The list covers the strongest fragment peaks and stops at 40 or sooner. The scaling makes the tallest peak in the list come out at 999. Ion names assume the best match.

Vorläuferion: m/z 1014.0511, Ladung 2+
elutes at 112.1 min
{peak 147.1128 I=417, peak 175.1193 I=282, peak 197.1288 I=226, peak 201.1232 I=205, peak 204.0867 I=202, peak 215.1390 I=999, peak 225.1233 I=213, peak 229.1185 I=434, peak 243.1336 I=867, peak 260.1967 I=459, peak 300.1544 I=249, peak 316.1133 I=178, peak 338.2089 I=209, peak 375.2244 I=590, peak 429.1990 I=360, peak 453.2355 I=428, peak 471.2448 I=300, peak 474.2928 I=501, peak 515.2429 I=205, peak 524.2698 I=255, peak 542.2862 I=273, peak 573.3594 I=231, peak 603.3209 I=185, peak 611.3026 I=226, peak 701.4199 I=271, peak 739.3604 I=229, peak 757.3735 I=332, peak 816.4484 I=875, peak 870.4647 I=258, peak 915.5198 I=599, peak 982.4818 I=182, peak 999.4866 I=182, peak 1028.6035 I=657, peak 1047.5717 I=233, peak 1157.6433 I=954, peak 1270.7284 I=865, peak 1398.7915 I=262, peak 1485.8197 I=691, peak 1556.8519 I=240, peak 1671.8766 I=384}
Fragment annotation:
a2 215.1390
y10 1157.6433
y7 816.4484
b2 243.1336
y11 1270.7284
y13 1485.8197
y9 1028.6035
y8 915.5198
y3 375.2244
y4 474.2928
y2 260.1967
ID internal 229.1185
b4-H2O 453.2355
y1 147.1128
y15 1671.8766
b7 757.3735
b4 471.2448
b5 542.2862
y6 701.4199
y12 1398.7915
b8 870.4647
b5-H2O 524.2698
IDA internal 300.1544
y14 1556.8519
y5 573.3594
b7-H2O 739.3604
b6-H2O 611.3026
b2-H2O 225.1233
b3-H2O 338.2089
ID-CO internal 201.1232
b9-NH3 982.4818
Sequences that fit:
#1 EIIDASQLELVDQVVDIK (confidence 0.99)
Modifications: none | Formula: C89H151N21O32 | Theoretical neutral mass: 2026.0834 Da | Precursor mass error: +2.1 ppm | Intensity explained: 87% | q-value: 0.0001 | Neutral mass: 2026.088 Da | Order taken from the database: E1-I2

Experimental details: The peptides come from proteins digested with trypsin.